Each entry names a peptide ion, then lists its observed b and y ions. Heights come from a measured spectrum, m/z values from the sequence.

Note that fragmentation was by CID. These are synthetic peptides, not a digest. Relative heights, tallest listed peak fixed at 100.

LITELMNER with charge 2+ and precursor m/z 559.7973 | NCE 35
[
	175.119 [1] "y1"
	227.175 [18] "b2"
	275.126 [1] "y4²⁺"
	304.162 [3] "y2"
	328.223 [6] "b3"
	331.668 [1] "y5²⁺"
	396.189 [1] "y6²⁺"
	418.204 [17] "y3"
	446.713 [22] "y7²⁺"
	457.266 [11] "b4"
	503.255 [2] "y8²⁺"
	549.245 [25] "y4"
	570.350 [5] "b5"
	662.329 [19] "y5"
	701.390 [10] "b6"
	791.372 [13] "y6"
	815.433 [2] "b7"
	892.419 [100] "y7"
	944.476 [2] "b8"
	1005.503 [1] "y8"
]

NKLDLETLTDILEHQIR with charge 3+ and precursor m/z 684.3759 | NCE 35
[
	208.634 [1] "y3²⁺"
	236.132 [1] "b4²⁺"
	243.145 [7] "b2"
	277.164 [2] "y4²⁺"
	288.203 [3] "y2"
	356.229 [10] "b3"
	357.195 [2] "b6²⁺"
	398.227 [4] "y6²⁺"
	407.719 [1] "b7²⁺"
	416.262 [8] "y3"
	454.769 [8] "y7²⁺"
	464.261 [1] "b8²⁺"
	471.256 [4] "b4"
	512.283 [2] "y8²⁺"
	514.785 [1] "b9²⁺"
	553.320 [24] "y4"
	572.298 [6] "b10²⁺"
	584.340 [4] "b5"
	619.349 [3] "y10²⁺"
	628.840 [3] "b11²⁺"
	669.872 [10] "y11²⁺"
	682.363 [1] "y5"
	713.383 [3] "b6"
	734.394 [11] "y12²⁺"
	790.936 [18] "y13²⁺"
	795.447 [14] "y6"
	814.430 [1] "b7"
	818.433 [2] "b14²⁺"
	848.449 [67] "y14²⁺"
	882.462 [2] "b15²⁺"
	904.991 [100] "y15²⁺"
	908.531 [4] "y7"
	927.515 [2] "b8"
	939.004 [5] "b16²⁺"
	969.039 [1] "y16²⁺"
	1023.558 [3] "y8"
	1028.562 [1] "b9"
	1124.606 [3] "y9"
	1143.589 [7] "b10"
	1237.690 [1] "y10"
	1256.673 [3] "b11"
	1338.738 [1] "y11"
	1369.757 [1] "b12"
	1498.800 [1] "b13"
	1635.859 [1] "b14"
]

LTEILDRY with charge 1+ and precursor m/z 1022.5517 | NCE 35
[
	338.182 [92] "y2"
	344.182 [11] "b3"
	453.209 [6] "y3"
	457.266 [15] "b4"
	566.293 [5] "y4"
	570.350 [6] "b5"
	679.377 [100] "y5"
	685.377 [6] "b6"
	808.420 [9] "y6"
	841.478 [86] "b7"
	909.468 [5] "y7"
]

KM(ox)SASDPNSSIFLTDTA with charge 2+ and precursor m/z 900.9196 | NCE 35
[
	276.138 [1] "b2"
	306.130 [1] "y3"
	363.170 [2] "b3"
	407.177 [8] "y4"
	424.184 [1] "b8²⁺"
	434.207 [5] "b4"
	467.700 [1] "b9²⁺"
	511.216 [2] "b10²⁺"
	520.261 [14] "y5"
	521.239 [11] "b5"
	636.266 [70] "b6"
	641.293 [10] "b12²⁺"
	667.330 [37] "y6"
	697.835 [32] "b13²⁺"
	733.319 [3] "b7"
	748.359 [55] "b14²⁺"
	780.414 [9] "y7"
	805.872 [47] "b15²⁺"
	847.361 [64] "b8"
	856.396 [97] "b16²⁺"
	867.446 [14] "y8"
	934.393 [14] "b9"
	954.478 [5] "y9"
	1021.425 [14] "b10"
	1068.521 [2] "y10"
	1134.510 [100] "b11"
	1165.573 [61] "y11"
	1280.600 [6] "y12"
	1281.578 [50] "b12"
	1367.633 [7] "y13"
	1394.662 [62] "b13"
	1438.670 [1] "y14"
	1495.710 [11] "b14"
	1525.702 [2] "y15"
	1610.737 [2] "b15"
	1672.737 [1] "y16"
]

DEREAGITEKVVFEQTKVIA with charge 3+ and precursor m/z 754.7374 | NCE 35
[
	245.077 [1] "b2"
	266.179 [1] "y5²⁺"
	301.132 [2] "b5²⁺"
	302.207 [4] "y3"
	330.208 [1] "y6²⁺"
	386.185 [1] "b7²⁺"
	401.178 [3] "b3"
	430.302 [5] "y4"
	436.709 [5] "b8²⁺"
	468.263 [3] "y8²⁺"
	501.230 [3] "b9²⁺"
	530.221 [7] "b4"
	531.350 [6] "y5"
	565.278 [10] "b10²⁺"
	567.332 [4] "y10²⁺"
	601.258 [13] "b5"
	614.812 [44] "b11²⁺"
	631.379 [8] "y11²⁺"
	658.279 [9] "b6"
	659.409 [12] "y6"
	664.346 [55] "b12²⁺"
	695.901 [18] "y12²⁺"
	771.363 [45] "b7"
	788.451 [10] "y7"
	802.402 [20] "b14²⁺"
	802.967 [20] "y14²⁺"
	831.477 [5] "y15²⁺"
	866.431 [26] "b15²⁺"
	866.996 [26] "y16²⁺"
	872.411 [16] "b8"
	916.955 [54] "b16²⁺"
	931.517 [9] "y17²⁺"
	935.520 [16] "y8"
	981.002 [100] "b17²⁺"
	1001.453 [24] "b9"
	1009.568 [3] "y18²⁺"
	1030.537 [95] "b18²⁺"
	1034.588 [14] "y9"
	1087.079 [3] "b19²⁺"
	1129.548 [9] "b10"
	1133.656 [7] "y10"
	1228.617 [2] "b11"
	1261.751 [1] "y11"
	1327.685 [1] "b12"
	1390.794 [1] "y12"
	1474.754 [1] "b13"
	1491.842 [1] "y13"
	1603.796 [1] "b14"
	1604.926 [1] "y14"
	1732.984 [1] "y16"
]

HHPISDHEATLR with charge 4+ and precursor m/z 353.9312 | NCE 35
[
	138.066 [2] "b2²⁺"
	162.425 [1] "b4³⁺"
	175.119 [8] "y1"
	186.593 [1] "b3²⁺"
	191.436 [1] "b5³⁺"
	195.129 [2] "y3²⁺"
	230.648 [1] "y4²⁺"
	243.135 [3] "b4²⁺"
	275.125 [53] "b2"
	275.465 [53] "b7³⁺"
	286.651 [3] "b5²⁺"
	288.203 [5] "y2"
	295.169 [1] "y5²⁺"
	310.154 [1] "y8³⁺"
	318.479 [33] "b8³⁺"
	342.158 [14] "b9³⁺"
	344.164 [3] "b6²⁺"
	347.849 [1] "y9³⁺"
	363.698 [10] "y6²⁺"
	372.178 [1] "b3"
	375.841 [3] "b10³⁺"
	380.200 [100] "y10³⁺"
	389.251 [16] "y3"
	412.694 [22] "b7²⁺"
	421.212 [1] "y7²⁺"
	460.288 [24] "y4"
	464.728 [56] "y8²⁺"
	477.215 [2] "b8²⁺"
	485.262 [1] "b4"
	512.733 [3] "b9²⁺"
	521.270 [5] "y9²⁺"
	563.257 [1] "b10²⁺"
	569.796 [4] "y10²⁺"
	572.294 [1] "b5"
	589.330 [8] "y5"
	619.799 [1] "b11²⁺"
	638.326 [1] "y11²⁺"
	687.321 [3] "b6"
	726.389 [1] "y6"
	928.448 [1] "y8"
]

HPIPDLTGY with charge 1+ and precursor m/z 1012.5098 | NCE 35
[
	340.150 [1] "y3"
	348.203 [7] "b3"
	445.256 [1] "b4"
	453.234 [2] "y4"
	560.283 [6] "b5"
	568.261 [1] "y5"
	665.314 [100] "y6"
	673.367 [6] "b6"
	774.414 [6] "b7"
	778.398 [60] "y7"
	831.436 [41] "b8"
	875.451 [38] "y8"
]